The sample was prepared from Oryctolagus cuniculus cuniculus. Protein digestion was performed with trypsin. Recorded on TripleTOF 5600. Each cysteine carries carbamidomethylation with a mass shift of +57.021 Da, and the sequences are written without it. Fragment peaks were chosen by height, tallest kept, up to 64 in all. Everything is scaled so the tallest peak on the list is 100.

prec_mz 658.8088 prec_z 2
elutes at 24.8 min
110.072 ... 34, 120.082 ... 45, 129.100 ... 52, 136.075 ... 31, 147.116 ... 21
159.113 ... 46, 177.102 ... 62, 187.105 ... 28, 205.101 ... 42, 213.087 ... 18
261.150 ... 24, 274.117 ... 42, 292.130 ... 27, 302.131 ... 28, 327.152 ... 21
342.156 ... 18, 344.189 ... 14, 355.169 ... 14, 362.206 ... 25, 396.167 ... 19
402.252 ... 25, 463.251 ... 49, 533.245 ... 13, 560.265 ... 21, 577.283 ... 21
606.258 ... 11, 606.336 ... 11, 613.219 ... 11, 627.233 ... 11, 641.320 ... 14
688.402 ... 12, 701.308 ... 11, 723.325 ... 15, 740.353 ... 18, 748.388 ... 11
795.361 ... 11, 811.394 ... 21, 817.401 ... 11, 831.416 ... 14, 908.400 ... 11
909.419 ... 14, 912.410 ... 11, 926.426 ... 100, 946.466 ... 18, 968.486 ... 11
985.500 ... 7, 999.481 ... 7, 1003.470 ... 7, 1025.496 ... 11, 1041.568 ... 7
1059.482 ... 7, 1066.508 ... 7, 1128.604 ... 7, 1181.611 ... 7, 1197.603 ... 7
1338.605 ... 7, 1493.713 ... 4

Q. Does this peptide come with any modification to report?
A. No reportable modification.

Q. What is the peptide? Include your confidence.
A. GFSVDAYNTTNK
Chance of being right: 99%

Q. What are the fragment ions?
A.
mz,ion
926.426,y8
177.102,a2
463.251,y4
120.082,immonium F
274.117,b3-18
205.101,b2
136.075,immonium Y
292.130,b3
362.206,y3
577.283,y5
811.394,y7
560.265,y5-17
740.353,y6
723.325,y6-17
344.189,y3-18
908.400,y8-18
1025.496,y9

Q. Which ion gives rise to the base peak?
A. The peak at m/z 926.426 is assigned to y8, which represents the last 8 residues (DAYNTTNK), charge 1+.